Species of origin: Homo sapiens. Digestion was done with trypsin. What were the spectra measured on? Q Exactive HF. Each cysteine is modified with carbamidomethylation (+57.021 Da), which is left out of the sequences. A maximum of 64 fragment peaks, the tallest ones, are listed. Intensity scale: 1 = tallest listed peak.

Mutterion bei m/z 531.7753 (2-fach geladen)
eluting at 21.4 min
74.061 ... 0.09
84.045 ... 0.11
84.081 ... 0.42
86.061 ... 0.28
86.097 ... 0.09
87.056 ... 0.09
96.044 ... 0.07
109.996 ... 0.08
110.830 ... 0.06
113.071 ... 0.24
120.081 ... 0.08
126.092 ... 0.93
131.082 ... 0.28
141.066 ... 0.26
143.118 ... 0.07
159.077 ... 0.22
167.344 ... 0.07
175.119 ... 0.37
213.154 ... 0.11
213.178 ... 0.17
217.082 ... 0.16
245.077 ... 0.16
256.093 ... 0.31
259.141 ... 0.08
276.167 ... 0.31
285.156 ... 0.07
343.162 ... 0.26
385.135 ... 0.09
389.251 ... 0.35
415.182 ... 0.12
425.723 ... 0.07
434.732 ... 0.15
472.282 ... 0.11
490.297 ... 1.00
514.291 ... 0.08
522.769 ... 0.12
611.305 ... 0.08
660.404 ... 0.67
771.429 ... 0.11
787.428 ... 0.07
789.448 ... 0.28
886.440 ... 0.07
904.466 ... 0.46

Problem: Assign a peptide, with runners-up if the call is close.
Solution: GTDEK(+42.01)TLTR [confident, 99%]

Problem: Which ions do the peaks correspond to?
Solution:
T immonium 74.061
E-H2O immonium 84.045
L/I immonium 86.097
K(ac)-NH3 immonium 126.092
a2 131.082
b2-H2O 141.066
K(ac) immonium 143.118
b2 159.077
y1 175.119
internal TD 217.082
internal DE 245.077
b3-H2O 256.093
y2-NH3 259.141
y2 276.167
b4-H2O 385.135
y3 389.251
internal DEK(+42.01) 415.182
y4 490.297
internal EK(+42.01)TL 514.291
parent-H2O++ 522.769
y5 660.404
y6-H2O 771.429
y6 789.448
y7 904.466

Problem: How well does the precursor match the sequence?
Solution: The m/z should be 531.7749 in theory, so the error is +0.7 ppm.

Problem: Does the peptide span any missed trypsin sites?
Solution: Missed sites: 0.

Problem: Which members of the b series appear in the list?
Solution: b2.

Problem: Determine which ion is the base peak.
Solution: Ion y4 is the peak at m/z 490.297: the last 4 residues (TLTR), charge 1+.